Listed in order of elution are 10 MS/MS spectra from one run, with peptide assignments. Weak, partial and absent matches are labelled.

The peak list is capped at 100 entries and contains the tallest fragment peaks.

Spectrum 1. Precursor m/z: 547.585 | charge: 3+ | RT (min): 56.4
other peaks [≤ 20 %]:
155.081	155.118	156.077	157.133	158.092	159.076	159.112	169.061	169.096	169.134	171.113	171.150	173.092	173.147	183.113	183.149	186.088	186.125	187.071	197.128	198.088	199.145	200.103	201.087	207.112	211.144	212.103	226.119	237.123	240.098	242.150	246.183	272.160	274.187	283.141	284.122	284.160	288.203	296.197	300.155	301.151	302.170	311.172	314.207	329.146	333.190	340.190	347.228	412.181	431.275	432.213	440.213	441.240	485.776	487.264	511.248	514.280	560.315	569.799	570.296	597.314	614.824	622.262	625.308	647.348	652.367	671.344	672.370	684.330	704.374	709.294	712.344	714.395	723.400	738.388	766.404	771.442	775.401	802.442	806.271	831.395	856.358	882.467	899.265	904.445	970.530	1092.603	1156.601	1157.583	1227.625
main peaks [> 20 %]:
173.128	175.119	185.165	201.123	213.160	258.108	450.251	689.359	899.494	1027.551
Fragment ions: 175.119 [y1] | 333.190 [y3] | 622.262 [y5] | 709.294 [y6] | 856.358 [y7] | 171.113 [b2] | 242.150 [b3] | 158.092 [y1-17]
ID: LGAEQDAVFSC[+57.0215]EASR picked at isotope +1
Assignment confidence: uncertain
Measured neutral mass: 1639.733 Da (M+1 peak)

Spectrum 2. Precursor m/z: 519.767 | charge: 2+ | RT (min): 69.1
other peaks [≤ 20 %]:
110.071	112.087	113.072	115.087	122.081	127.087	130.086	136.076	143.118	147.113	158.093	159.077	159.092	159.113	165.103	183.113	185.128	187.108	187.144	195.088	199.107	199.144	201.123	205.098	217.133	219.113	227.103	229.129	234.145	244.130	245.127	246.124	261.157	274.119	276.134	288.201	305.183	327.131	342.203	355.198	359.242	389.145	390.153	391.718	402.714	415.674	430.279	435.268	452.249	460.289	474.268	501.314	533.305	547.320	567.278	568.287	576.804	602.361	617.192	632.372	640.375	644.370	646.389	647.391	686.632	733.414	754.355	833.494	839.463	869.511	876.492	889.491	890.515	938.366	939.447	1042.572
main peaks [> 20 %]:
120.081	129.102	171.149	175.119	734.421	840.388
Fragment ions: 147.113 [y1] | 234.145 [y2] | 305.183 [y3] | 452.249 [y4] | 567.278 [y5] | 840.388 [y7] | 199.144 [b2] | 129.102 [y1-18] | 130.086 [y1-17] | 171.149 [a2] | 389.145 [SWD internal] | 120.081 [immonium F] | 159.092 [immonium W]
ID: VVSWDFASK
Assignment confidence: secure
Modifications: none; Chemical formula: C49H71N11O14; Theoretical neutral mass: 1037.5182 Da; Intensity explained: 37%; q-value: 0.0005; Measured neutral mass: 1037.519 Da

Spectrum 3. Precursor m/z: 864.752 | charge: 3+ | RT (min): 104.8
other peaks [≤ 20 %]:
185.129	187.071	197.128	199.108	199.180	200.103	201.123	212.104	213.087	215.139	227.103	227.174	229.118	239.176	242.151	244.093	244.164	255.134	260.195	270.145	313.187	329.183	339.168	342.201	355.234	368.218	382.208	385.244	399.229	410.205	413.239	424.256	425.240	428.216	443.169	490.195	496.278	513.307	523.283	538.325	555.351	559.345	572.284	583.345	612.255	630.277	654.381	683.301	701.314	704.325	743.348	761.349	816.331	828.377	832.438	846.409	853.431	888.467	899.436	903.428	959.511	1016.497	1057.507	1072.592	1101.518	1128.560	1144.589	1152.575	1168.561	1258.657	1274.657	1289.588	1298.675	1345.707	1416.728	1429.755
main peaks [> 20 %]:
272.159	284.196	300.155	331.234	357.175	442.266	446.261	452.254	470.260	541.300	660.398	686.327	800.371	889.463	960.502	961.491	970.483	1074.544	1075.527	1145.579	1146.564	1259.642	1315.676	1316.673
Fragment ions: 244.164 [y2] | 686.327 [y6] | 800.371 [y7] | 899.436 [y8] | 970.483 [y9] | 1101.518 [y10] | 1289.588 [y12] | 200.103 [b2] | 846.409 [b8] | 903.428 [b9] | 1016.497 [b10] | 828.377 [b8-18]
ID: [+57.0215]-AAPDGYTIGISTVSTMAVNPAC[+57.0215]NPK
Assignment confidence: uncertain
Measured neutral mass: 2591.234 Da

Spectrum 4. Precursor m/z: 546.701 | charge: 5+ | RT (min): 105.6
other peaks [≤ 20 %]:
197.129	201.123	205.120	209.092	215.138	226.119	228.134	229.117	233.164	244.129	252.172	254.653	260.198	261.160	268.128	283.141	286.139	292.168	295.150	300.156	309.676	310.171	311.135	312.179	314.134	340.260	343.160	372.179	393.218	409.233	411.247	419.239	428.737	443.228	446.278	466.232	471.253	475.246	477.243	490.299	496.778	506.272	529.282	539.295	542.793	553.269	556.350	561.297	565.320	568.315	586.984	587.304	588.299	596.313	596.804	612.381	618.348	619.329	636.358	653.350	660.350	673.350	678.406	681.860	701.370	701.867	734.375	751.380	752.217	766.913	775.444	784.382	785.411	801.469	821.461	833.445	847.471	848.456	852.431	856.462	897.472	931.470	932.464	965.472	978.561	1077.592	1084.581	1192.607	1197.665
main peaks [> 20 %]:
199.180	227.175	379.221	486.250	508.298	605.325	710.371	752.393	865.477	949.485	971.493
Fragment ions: 312.179 [y2] | 411.247 [y3] | 508.298 [y4] | 254.653 [y4^2+] | 636.358 [y5] | 751.380 [y6] | 852.431 [y7] | 949.485 [y8] | 475.246 [y8^2+] | 539.295 [y9^2+] | 1192.607 [y10] | 596.804 [y10^2+] | 653.350 [y11^2+] | 681.860 [y12^2+] | 710.371 [y13^2+] | 766.913 [y14^2+] | 419.239 [b3] | 506.272 [b4] | 393.218 [b7^2+] | 856.462 [b8] | 428.737 [b8^2+] | 971.493 [b9] | 486.250 [b9^2+] | 1084.581 [b10] | 542.793 [b10^2+] | 1197.665 [b11] | 295.150 [y2-17] | 619.329 [y5-17] | 310.171 [y5-17^2+] | 931.470 [y8-18] | 932.464 [y8-17] | 588.299 [y10-17^2+] | 673.350 [y12-17^2+] | 701.370 [y13-18^2+] | 477.243 [b9-18^2+] | 228.134 [IGG internal] | 268.128 [SPT[-18.0106] internal] | 286.139 [VAD internal] | 300.156 [ADL internal] | 314.134 [PTD internal] | 340.260 [LLI internal] | 343.160 [GGLD internal] | 466.232 [PT[-18.0106]VAD internal] | 701.867 [y13-18^2+ isotope]
ID: RYVSPT[-18.0106]VADLLIGGLDKPTDQPVHR
Assignment confidence: probable
Modifications: dehydration on T6; Chemical formula: C122H197N35O36; Theoretical neutral mass: 2728.4660 Da; Intensity explained: 42%; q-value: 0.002; Measured neutral mass: 2728.469 Da

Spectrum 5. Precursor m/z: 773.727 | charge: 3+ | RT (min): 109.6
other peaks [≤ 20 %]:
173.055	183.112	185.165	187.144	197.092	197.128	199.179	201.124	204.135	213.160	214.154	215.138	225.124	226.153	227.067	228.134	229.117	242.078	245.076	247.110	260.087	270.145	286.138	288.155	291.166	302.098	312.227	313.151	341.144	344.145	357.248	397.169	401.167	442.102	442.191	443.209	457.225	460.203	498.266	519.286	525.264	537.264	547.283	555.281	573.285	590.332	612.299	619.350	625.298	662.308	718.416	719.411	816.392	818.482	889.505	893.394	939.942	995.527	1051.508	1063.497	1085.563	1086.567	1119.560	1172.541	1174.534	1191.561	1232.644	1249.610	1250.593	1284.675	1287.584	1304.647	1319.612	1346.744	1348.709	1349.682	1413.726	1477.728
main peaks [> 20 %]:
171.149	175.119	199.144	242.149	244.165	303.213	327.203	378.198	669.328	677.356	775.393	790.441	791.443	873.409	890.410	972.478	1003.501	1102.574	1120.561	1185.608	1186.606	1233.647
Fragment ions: 175.119 [y1] | 303.213 [y2] | 547.283 [y4] | 662.308 [y5] | 775.393 [y6] | 1003.501 [y8] | 1102.574 [y9] | 1249.610 [y10] | 1477.728 [y12] | 199.144 [b2] | 327.203 [b3] | 1185.608 [y10-64] | 1284.675 [y11-64] | 1413.726 [y12-64] | 1051.508 [y18-17^2+] | 171.149 [a2] | 286.138 [LGD internal] | 302.098 [GDE internal] | 344.145 [DEV internal] | 401.167 [GDEV internal] | 457.225 [EVEV internal] | 1186.606 [y10-64 isotope]
ID: VVQLGDEVEVM[+15.9949]VLDIDEDKR picked at isotope +2
Assignment confidence: secure
Modifications: oxidation on M11; Chemical formula: C98H165N25O37S; Theoretical neutral mass: 2316.1519 Da; Intensity explained: 32%; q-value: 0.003; Measured neutral mass: 2318.159 Da (M+2 peak)

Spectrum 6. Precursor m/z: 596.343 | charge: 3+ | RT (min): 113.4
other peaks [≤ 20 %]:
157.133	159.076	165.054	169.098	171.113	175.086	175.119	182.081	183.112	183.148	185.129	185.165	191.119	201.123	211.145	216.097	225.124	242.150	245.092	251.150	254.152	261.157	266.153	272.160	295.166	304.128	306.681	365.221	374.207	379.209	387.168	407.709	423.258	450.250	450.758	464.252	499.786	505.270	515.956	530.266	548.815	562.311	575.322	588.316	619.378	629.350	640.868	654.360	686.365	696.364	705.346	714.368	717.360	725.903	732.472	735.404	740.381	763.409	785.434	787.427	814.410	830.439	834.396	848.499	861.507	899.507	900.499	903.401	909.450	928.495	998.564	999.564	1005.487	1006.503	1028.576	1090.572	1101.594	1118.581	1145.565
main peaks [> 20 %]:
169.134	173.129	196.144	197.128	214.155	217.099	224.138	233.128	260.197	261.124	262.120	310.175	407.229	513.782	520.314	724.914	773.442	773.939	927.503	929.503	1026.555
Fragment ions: 260.197 [y2] | 423.258 [y3] | 520.314 [y4] | 619.378 [y5] | 732.472 [y6] | 861.507 [y7] | 640.868 [y10^2+] | 724.914 [y12^2+] | 773.442 [y13^2+] | 242.150 [b2] | 224.138 [b2-18] | 225.124 [b2-17] | 214.155 [a2] | 374.207 [PYI internal] | 575.322 [FK[+57.0215]EL internal] | 588.316 [PASFK[+57.0215] internal] | 717.360 [PASFK[+57.0215]E internal] | 773.939 [y13^2+ isotope]
ID: QLPPASFK[+57.0215]ELVPYIK
Assignment confidence: favoured
Measured neutral mass: 1786.007 Da

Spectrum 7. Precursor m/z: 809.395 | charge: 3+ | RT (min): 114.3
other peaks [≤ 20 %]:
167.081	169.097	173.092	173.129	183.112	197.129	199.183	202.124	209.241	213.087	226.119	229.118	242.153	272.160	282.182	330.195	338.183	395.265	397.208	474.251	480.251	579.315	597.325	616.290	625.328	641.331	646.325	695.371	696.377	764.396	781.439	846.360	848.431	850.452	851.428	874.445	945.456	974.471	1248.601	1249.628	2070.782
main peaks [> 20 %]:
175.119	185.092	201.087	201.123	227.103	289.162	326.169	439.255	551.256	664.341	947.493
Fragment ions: 175.119 [y1] | 289.162 [y2] | 551.256 [y4] | 664.341 [y5] | 947.493 [y8] | 474.251 [y8^2+] | 201.087 [b2] | 646.325 [b6] | 173.092 [a2] | 272.160 [a3]
ID: AEVAQFQSM[+15.9949]GIN[+0.9840]SVPSVIFDNR
Assignment confidence: probable
Modifications: oxidation on M9 and deamidation on N12; Chemical formula: C105H164N28O36S; Theoretical neutral mass: 2425.1584 Da; Intensity explained: 30%; Measured neutral mass: 2425.163 Da

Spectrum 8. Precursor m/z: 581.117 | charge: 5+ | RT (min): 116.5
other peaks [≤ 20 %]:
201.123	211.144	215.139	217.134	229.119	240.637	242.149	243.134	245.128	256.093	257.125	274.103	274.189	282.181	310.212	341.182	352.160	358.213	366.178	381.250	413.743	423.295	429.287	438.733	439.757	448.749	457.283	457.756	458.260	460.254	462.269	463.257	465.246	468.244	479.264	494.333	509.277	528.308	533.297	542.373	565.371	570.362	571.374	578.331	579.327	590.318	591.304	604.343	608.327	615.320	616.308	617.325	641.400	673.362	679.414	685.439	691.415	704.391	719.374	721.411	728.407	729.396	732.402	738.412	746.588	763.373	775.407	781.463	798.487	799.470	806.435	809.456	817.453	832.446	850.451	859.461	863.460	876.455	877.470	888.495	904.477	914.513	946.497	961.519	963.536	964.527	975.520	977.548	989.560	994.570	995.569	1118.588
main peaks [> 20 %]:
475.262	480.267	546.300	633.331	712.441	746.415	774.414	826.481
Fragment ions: 480.267 [y4] | 240.637 [y4^2+] | 608.327 [y5] | 721.411 [y6] | 850.451 [y7] | 963.536 [y8] | 775.407 [y22^3+] | 352.160 [b3] | 465.246 [b4] | 578.331 [b5] | 691.415 [b6] | 806.435 [b7] | 863.460 [b8] | 591.304 [y5-17] | 704.391 [y6-17] | 832.446 [y7-18] | 946.497 [b9-18] | 904.477 [b18-18^2+] | 961.519 [b19-17^2+]
ID: VDHLILN[+0.9840]GTVTGPVHAAELLELQPHAR
Assignment confidence: probable
Modifications: deamidation on N7; Chemical formula: C129H209N37O39; Theoretical neutral mass: 2900.5508 Da; Intensity explained: 19%; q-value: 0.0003; Measured neutral mass: 2900.549 Da

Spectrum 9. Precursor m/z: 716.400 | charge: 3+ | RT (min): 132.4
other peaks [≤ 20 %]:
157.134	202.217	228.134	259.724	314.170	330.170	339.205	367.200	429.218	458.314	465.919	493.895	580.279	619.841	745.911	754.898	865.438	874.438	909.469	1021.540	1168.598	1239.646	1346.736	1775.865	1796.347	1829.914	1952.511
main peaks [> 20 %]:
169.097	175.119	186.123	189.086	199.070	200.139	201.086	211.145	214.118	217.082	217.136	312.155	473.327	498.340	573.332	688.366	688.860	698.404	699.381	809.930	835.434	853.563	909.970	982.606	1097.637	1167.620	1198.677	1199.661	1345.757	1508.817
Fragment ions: 175.119 [y1] | 498.340 [y4] | 853.563 [y7] | 982.606 [y8] | 1097.637 [y9] | 1198.677 [y10] | 1345.757 [y11] | 1508.817 [y12] | 754.898 [y12^2+] | 214.118 [b2] | 745.911 [y12-18^2+] | 367.200 [b4-17] | 865.438 [b16-17^2+] | 186.123 [a2]
ID: VNLGVGVYFTDEGK[+57.0215]IPLLR
Assignment confidence: favoured
Measured neutral mass: 2146.178 Da

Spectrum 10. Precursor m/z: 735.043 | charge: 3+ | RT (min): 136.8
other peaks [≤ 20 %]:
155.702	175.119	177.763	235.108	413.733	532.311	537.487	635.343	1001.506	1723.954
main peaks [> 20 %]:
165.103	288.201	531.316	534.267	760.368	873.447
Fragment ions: 175.119 [y1] | 534.267 [y4] | 760.368 [y6] | 873.447 [y7] | 1001.506 [y8] | 235.108 [b2]
ID: SFLSQVN[+0.9840]GSPALQLPEPFDR
Assignment confidence: uncertain
Not ruled out: SFLSQVNGSPALQLPEPFDR picked at isotope +1 - uncertain
The extra dalton could be deamidation or an isotope peak.
Measured neutral mass: 2202.107 Da

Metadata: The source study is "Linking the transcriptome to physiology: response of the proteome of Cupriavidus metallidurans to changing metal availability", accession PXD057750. Sample species: Cupriavidus metallidurans CH34. Conditions of this sample: medium: Tris-buffered mineral salt medium with sodium gluconate. Proteolysis was carried out with trypsin. Fragmentation: HCD; instrument: Orbitrap Exploris 480.